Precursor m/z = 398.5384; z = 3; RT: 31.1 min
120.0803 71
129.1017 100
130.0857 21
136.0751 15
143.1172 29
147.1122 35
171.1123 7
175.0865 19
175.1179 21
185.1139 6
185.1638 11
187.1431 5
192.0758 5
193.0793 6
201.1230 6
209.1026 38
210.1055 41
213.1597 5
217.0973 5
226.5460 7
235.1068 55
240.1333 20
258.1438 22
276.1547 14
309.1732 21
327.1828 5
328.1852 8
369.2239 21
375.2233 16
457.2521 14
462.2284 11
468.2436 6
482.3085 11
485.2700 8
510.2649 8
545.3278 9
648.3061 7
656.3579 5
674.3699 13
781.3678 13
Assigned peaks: 147.1122 -> y1 | 276.1547 -> y2 | 375.2233 -> y3 | 545.3278 -> y5 | 674.3699 -> y6 | 129.1017 -> y1-H2O | 130.0857 -> y1-NH3 | 258.1438 -> y2-H2O | 656.3579 -> y6-H2O | 457.2521 -> y8-H2O(2+) | 235.1068 -> a2 | 120.0803 -> imm(F)
Suggested sequence: DFEKEGLVEK
Conf.: secure, 99%
Modifications: none
Formula: C53H84N12O19
Theoretical neutral mass: 1192.5976 Da
Bonds covered: 5 of 9
Protein's organism: Fervidobacterium pennivorans
Observed mass: 1192.593 Da
Stretches of unproven order: D1-K4, G6-L7

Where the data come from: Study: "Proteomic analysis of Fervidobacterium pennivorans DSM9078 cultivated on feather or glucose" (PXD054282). The biological source of the sample is Fervidobacterium pennivorans DSM 9078. The sample: strain: DSM 9078; genome: CP003260. Proteolytic enzyme: trypsin. The mass spectrometer was Orbitrap Exploris 480.